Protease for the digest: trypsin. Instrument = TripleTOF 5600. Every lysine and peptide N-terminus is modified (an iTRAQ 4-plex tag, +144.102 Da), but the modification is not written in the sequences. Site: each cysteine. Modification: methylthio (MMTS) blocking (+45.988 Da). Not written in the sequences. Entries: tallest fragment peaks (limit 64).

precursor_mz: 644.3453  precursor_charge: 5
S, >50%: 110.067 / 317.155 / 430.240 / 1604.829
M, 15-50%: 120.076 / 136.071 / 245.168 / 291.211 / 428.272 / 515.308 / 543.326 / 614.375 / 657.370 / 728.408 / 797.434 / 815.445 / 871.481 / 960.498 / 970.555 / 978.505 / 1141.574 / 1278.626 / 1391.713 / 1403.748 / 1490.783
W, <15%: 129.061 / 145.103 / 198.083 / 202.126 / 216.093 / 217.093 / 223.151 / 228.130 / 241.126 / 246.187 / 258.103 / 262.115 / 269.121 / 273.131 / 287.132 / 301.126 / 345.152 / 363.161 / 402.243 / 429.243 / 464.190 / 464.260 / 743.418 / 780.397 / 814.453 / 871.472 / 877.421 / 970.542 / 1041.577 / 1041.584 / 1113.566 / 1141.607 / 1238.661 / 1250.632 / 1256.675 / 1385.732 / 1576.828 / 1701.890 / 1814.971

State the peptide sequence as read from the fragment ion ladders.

The uncharged mass of the precursor at m/z 644.3453 (5+) is 3216.690 Da.

Start at 19.018 (water plus a proton) and follow the y series from the C-terminus:
y1 291.211: +272.193 = K(+144.10)
y2 428.272: +137.061 = H
y3 515.308: +87.036 = S
y4 614.375: +99.067 = V
y5 743.418: +129.043 = E
y6 814.453: +71.035 = A
y7 871.472: +57.019 = G
y8 970.542: +99.070 = V
y9 1041.584: +71.042 = A
y11 1256.675: +215.091 = possibly N + T, or Q + S (order not shown)
y12 1403.748: +147.073 = F
From the final y ion to the whole peptide (MH+): 1813.95 = a stretch that the mass alone does not identify

For the b series, read from the N-terminus and start from a proton (1.007):
b2 317.155: +316.148 = possibly D + G, after taking off the terminal +144.10 (order not shown)
b3 430.240: +113.085 = L/I
b4 543.326: +113.086 = L/I
b5 657.370: +114.044 = N
b6 728.408: +71.038 = A
b7 815.445: +87.037 = S
b8 978.505: +163.060 = Y
b9 1141.574: +163.069 = Y
b10 1278.626: +137.052 = H
b11 1391.713: +113.087 = L/I
b12 1490.783: +99.070 = V
b13 1604.829: +114.046 = N
b14 1701.890: +97.061 = P
b15 1814.971: +113.081 = L/I

So far the sequence reads <316.148>LLNASYYHLVNPLF<215.091>AVGAEVSHK, with masses in place of the unread parts. I and L are not distinguished.

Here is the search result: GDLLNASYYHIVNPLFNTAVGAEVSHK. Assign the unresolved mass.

The gap of 316.148 is (+144.10)-GD, calculated 316.150.
The gap of 215.091 is NT, calculated 215.091.
Total: 3216.681 Da calculated, 3216.690 Da from the precursor.

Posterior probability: 99%
Annotation:
291.211 y1
317.155 b2
402.243 a3
428.272 y2
430.240 b3
464.260 internal HIVN
515.308 y3
543.326 b4
614.375 y4
657.370 b5
728.408 b6
743.418 y5
797.434 b7-18
814.453 y6
815.445 b7
871.472 y7
960.498 b8-18
970.542 y8
978.505 b8
1041.584 y9
1113.566 a9
1141.574 b9
1238.661 y11-18
1250.632 a10
1256.675 y11
1278.626 b10
1385.732 y12-18
1391.713 b11
1403.748 y12
1490.783 b12
1576.828 a13
1604.829 b13
1701.890 b14
1814.971 b15